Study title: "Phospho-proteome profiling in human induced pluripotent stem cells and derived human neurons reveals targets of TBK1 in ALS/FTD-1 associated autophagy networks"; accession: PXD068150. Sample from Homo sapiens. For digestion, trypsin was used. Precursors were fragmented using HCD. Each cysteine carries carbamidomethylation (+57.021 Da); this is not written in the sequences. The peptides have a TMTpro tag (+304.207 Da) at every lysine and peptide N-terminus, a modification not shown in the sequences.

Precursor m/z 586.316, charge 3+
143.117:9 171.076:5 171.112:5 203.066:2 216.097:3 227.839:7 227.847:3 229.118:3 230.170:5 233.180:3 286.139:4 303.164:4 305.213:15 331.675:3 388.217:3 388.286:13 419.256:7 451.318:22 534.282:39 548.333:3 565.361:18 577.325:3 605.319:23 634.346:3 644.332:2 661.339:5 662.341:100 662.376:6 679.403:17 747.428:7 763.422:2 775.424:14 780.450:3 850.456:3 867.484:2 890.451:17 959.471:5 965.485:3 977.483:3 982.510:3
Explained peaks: 143.117 [internal GI-28], 171.112 [internal GI], 203.066 [internal DS], 216.097 [internal TN], 229.118 [internal ID], 286.139 [internal GID], 305.213 [cleaved tag], 419.256 [b1], 451.318 [y1], 534.282 [b2], 548.333 [y2-17], 565.361 [y2], 577.325 [a3], 605.319 [b3], 634.346 [a4], 644.332 [b4-18], 662.341 [b4], 662.376 [y3-17], 679.403 [y3], 747.428 [a5], 763.422 [y4-17], 775.424 [b5], 780.450 [y4], 850.456 [y5-17], 867.484 [y5], 890.451 [b6], 959.471 [b7-18], 965.485 [y6-17], 977.483 [b7], 982.510 [y6]
Shortlist: {"NDAGIDSTNNK": 0.99}
Elemental formula: C60[13C]14H123N17[15N]4O27 | Intensity explained: 87% | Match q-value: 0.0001 | Protein: Centrosomal protein POC5 (POC5, Q8NA72) | Organism: Homo sapiens | Observed mass: 1755.926 Da | Stretches of unproven order: none